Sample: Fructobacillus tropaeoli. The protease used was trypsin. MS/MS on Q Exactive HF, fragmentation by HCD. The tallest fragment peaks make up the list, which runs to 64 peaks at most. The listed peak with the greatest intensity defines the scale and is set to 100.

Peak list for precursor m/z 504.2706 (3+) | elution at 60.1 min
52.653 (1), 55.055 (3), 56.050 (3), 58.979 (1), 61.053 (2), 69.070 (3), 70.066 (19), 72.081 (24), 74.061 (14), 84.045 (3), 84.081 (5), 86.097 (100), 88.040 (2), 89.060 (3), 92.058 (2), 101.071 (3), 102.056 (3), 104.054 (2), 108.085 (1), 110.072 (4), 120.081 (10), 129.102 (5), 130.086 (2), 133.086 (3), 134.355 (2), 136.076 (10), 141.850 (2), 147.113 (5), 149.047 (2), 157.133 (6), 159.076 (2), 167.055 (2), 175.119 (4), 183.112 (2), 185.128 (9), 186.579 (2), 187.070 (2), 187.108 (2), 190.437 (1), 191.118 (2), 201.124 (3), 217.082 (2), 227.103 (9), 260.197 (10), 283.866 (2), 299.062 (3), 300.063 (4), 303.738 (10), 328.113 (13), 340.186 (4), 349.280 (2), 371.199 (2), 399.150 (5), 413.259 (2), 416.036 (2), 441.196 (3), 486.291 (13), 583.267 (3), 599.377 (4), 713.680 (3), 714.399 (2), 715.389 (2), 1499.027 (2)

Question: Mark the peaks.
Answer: 70.066 -> Imm-P; 74.061 -> y1^2; 84.045 -> Imm-E-H2O; 84.081 -> Imm-K-NH3; 86.097 -> Imm-L/I; 88.040 -> Imm-D; 102.056 -> Imm-E; 129.102 -> y1-H2O; 130.086 -> y1-NH3; 147.113 -> y1; 157.133 -> a2; 185.128 -> b2; 217.082 -> int TD; 227.103 -> int PE; 260.197 -> y2; 328.113 -> int PDD; 340.186 -> int LPE; 399.150 -> int APDD; 441.196 -> int PDDL; 486.291 -> y4; 583.267 -> b6; 599.377 -> y5; 714.399 -> y6

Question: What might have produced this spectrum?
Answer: IAAPDDLTDLPEIK [99%]

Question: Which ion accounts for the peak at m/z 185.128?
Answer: m/z 185.128 is b2: the first 2 residues (IA), charge 1+.

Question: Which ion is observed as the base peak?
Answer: m/z: 86.097 | Ion: Imm-L/I | Description: the immonium ion of leucine or isoleucine

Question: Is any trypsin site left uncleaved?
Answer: No, none.